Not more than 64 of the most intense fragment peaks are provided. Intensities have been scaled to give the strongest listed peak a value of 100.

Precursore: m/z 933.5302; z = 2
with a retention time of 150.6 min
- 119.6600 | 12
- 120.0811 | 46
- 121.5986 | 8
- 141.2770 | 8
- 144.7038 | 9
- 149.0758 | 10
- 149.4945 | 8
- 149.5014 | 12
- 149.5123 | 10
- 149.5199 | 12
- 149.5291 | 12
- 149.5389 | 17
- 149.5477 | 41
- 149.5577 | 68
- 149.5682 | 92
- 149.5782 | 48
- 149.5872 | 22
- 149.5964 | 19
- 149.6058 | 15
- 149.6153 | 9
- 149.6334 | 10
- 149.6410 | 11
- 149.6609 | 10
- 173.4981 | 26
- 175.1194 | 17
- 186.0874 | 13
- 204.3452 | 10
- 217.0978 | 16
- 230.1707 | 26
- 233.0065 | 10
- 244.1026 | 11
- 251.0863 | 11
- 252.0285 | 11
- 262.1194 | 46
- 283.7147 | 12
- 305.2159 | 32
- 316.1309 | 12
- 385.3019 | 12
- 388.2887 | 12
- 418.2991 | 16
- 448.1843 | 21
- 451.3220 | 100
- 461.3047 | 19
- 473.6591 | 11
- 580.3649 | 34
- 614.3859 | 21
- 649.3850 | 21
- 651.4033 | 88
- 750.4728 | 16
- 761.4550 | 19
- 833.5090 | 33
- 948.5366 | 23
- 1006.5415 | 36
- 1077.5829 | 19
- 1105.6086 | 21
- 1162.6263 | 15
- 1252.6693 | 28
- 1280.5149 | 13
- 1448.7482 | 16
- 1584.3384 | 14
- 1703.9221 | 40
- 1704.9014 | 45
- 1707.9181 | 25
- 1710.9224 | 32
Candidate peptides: {"TK(tmtpro)DIEDVFYK(tmtpro)": "99%"}
PTMs: a TMTpro tag on K2 and a TMTpro tag on K10; Matched intensity: 21%; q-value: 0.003; Organism: Mus musculus; Measured neutral mass: 1865.046 Da; Stretches of unproven order: T1-D3, I4-D6
Annotated peaks: 451.3220 -> y1; 120.0811 -> F immonium; 1006.5415 -> b6; 305.2159 -> whole tag; 1252.6693 -> b8; 614.3859 -> y2; 1105.6086 -> b7; 649.3850 -> b3; 761.4550 -> y3

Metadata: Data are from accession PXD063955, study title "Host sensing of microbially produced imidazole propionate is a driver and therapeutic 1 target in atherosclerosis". The sample material stems from Mus musculus. Cleaved with trypsin. For these measurements the instrument was Orbitrap Fusion and fragmentation was done by HCD.